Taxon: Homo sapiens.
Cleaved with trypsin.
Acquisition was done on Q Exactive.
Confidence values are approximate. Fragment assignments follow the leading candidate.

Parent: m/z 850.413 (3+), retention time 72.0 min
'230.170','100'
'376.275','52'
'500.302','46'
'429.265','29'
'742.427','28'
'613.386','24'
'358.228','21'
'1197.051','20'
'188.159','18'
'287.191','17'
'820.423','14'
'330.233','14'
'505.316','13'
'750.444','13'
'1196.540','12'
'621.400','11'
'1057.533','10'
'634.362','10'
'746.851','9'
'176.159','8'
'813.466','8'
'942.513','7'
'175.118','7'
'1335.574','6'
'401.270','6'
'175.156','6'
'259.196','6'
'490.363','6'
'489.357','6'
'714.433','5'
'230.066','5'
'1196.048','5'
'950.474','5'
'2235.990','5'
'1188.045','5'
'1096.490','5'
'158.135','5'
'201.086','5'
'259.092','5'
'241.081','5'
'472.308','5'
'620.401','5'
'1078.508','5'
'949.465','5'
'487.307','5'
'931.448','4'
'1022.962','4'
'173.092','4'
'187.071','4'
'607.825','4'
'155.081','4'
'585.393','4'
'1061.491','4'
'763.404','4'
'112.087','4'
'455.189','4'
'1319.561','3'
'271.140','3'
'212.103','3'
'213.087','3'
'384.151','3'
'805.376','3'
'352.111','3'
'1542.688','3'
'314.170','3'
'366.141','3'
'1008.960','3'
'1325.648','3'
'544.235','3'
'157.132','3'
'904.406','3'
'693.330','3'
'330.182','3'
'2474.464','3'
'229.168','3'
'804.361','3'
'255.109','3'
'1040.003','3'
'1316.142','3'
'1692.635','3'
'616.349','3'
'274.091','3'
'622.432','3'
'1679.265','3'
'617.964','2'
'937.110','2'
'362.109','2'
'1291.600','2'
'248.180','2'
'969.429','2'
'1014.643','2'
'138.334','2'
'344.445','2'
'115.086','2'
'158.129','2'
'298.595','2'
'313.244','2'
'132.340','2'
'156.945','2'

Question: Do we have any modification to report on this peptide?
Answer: Yes, as follows: a TMT 6/10/11-plex tag on the N-terminus and a TMT 6/10/11-plex tag on K19.

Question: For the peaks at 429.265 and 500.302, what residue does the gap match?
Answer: The residue matching the gap of 71.037 is alanine (A), residue mass 71.037.

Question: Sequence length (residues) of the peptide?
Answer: 19 residues long.

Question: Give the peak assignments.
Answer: 376.275 = y1 +K(+229.16); 505.316 = y2 +E; 634.362 = y3 +E; 763.404 = y4 +E; 820.423 = y5 +G; 949.465 = y6 +E; 1078.508 = y7 +E; 746.851 = y10 2+ +REE; 804.361 = y11 2+ +D; 904.406 = y13 2+ +AE; 287.191 = b1 +(+229.16)-G; 358.228 = b2 +A; 429.265 = b3 +A; 500.302 = b4 +A; 613.386 = b5 +I; 742.427 = b6 +E; 813.466 = b7 +A; 942.513 = b8 +E; 1057.533 = b9 +D; 1022.962 = b17 2+; 487.307 = y2-H2O; 616.349 = y3-H2O; 931.448 = y6-H2O; 1061.491 = y7-NH3; 1319.561 = y9-NH3; 1325.648 = b11-NH3; 259.196 = a1; 330.233 = a2; 401.270 = a3; 472.308 = a4; 585.393 = a5; 714.433 = a6; 173.092 = EA-CO internal; 187.071 = EG internal; 201.086 = EA internal; 241.081 = EE-H2O internal; 259.092 = EE internal; 314.170 = AIE internal; 544.235 = REEE internal; 112.087 = R-NH3 immonium; 230.170 = intact tag; 950.474 = y6 iso1

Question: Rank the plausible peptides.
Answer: (+229.16)-GAAAIEAEDREEEEGEEEK(+229.16)
Posterior probability: 99%

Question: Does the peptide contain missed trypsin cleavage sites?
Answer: Total missed: 1 (after R10).

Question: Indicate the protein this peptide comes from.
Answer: Piezo-type mechanosensitive ion channel component 1 (PIEZO1, Q92508), residues 1885 to 1903.

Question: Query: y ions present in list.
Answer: y1, y2, y3, y4, y5, y6, y7, y10, y11 and y13.

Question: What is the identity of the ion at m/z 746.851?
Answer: The signal at m/z 746.851 is annotated y10 2+: the last 10 residues (REEEEGEEEK), charge 2+.